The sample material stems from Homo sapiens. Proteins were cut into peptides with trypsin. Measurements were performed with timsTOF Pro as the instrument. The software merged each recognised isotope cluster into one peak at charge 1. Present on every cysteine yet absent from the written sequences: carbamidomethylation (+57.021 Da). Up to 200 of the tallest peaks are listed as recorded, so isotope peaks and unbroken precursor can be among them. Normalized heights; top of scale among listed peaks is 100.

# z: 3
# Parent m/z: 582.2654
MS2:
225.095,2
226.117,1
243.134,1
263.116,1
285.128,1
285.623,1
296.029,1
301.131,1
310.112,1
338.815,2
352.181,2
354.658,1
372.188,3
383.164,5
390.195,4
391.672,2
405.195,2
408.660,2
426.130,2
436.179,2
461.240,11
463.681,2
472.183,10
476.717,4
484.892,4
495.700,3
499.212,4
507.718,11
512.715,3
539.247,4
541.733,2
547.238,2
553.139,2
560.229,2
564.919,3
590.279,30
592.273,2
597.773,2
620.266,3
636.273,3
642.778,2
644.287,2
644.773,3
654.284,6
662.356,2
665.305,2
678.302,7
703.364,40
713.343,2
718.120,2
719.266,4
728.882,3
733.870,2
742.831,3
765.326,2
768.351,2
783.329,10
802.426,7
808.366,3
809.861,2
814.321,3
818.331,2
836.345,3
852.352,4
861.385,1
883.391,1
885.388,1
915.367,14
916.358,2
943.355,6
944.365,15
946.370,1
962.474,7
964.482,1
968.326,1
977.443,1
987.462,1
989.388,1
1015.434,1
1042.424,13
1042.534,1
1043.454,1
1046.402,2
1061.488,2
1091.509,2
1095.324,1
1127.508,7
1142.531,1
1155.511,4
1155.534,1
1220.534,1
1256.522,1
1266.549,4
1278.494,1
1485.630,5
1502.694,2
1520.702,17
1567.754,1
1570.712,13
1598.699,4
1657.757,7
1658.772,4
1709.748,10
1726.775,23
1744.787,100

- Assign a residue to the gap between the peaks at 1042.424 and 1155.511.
  A residue mass of 113.084, that of leucine or isoleucine (L/I), matches the observed gap of 113.087.

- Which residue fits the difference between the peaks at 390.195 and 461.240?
  That is a gap of 71.045, so it matches alanine (A) (residue mass 71.037).

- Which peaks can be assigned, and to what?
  {"390.20": "y3 +ENK", "461.24": "y4 +A", "590.28": "y5 +E", "703.36": "y6 +L", "352.18": "y6^2+", "802.43": "y7 +V", "962.47": "y8 +C", "1091.51": "y9 +E", "1220.53": "y10 +E", "1520.70": "y13 +GKD", "1657.76": "y14 +H", "225.10": "b2 +SH", "654.28": "b6", "783.33": "b7 +E", "943.36": "b8 +C", "472.18": "b8^2+", "1042.42": "b9 +V", "1155.51": "b10 +L", "642.78": "b11^2+ +E", "678.30": "b12^2+ +A", "742.83": "b13^2+ +E", "1598.70": "b14 +N", "372.19": "y3-H2O", "1502.69": "y13-H2O", "636.27": "b6-H2O", "765.33": "b7-H2O", "383.16": "b7-H2O^2+", "512.72": "b9-H2O^2+", "1266.55": "b11-H2O", "915.37": "a8", "1744.79": "precursor", "243.13": "int(LE)", "1658.77": "y14 iso1"}

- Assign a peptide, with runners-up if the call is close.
  SHGKDEECVLEAENK
Assignment confidence: 0.99
Other possibilities: none

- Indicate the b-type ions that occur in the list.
  b2, b6, b7, b8, b9, b10, b11, b12, b13 and b14.

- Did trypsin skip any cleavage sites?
  Yes: after K4 (1 in all).

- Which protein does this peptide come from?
  B-cell receptor-associated protein 29 (BCAP29, Q9UHQ4), residues 164 to 178.